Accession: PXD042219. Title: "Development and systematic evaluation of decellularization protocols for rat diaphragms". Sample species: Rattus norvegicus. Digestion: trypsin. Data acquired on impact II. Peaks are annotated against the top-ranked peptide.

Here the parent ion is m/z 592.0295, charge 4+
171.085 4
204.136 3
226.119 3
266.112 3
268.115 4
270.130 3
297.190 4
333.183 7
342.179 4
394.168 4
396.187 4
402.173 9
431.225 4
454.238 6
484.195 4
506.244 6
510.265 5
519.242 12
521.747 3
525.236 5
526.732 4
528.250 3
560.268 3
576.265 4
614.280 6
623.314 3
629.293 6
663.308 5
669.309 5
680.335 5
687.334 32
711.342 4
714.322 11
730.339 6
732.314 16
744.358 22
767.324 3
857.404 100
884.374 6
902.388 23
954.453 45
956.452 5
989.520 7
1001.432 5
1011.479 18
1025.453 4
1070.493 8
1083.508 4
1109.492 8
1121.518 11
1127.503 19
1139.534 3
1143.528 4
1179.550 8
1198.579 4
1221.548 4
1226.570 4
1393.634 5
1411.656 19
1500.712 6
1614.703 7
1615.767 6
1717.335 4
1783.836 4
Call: unassigned